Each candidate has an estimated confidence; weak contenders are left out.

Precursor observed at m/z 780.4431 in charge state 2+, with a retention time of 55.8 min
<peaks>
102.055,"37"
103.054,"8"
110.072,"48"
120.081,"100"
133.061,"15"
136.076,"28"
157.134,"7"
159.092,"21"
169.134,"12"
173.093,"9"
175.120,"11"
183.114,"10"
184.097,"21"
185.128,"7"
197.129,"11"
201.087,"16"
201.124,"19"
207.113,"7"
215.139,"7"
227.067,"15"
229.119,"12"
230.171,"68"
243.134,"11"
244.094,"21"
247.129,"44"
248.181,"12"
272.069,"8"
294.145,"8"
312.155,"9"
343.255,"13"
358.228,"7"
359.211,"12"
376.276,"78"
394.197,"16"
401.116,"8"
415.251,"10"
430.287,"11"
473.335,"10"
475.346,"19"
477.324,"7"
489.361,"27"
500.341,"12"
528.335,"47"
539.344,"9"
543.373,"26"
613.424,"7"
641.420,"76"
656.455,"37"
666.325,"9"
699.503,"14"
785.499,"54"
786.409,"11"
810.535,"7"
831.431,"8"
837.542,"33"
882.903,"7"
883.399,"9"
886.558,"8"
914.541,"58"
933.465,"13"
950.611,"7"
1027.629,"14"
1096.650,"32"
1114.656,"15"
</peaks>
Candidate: (tmt)-LSLLEELSLAEN (99%)
PTMs: a TMT 6/10/11-plex tag on the N-terminus
Elemental formula: C66[13C]4H119N14[15N]O24
Calculated mass: 1558.8657 Da
Precursor mass error: +3.8 ppm
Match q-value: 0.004
Organism: Homo sapiens
Observed mass: 1558.872 Da
Peptide ends: one end was not made by the enzyme
Marked peaks: 230.171 (intact tag); 914.541 (b6); 785.499 (b5); 656.455 (b4); 102.055 (imm E); 1096.650 (b8-H2O); 543.373 (b3); 244.094 (y2-H2O); 133.061 (y1); 1114.656 (b8); 1027.629 (b7); 343.255 (b1); 430.287 (b2)

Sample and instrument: Sample: Homo sapiens. Experimental condition: run type: fraction series; material: synovial tissue; mixed groups: rheumatoid arthritis pools and osteoarthritis pools; extract: high pH reversed-phase peptide fraction. Digested with trypsin. Instrument: Q Exactive, HCD.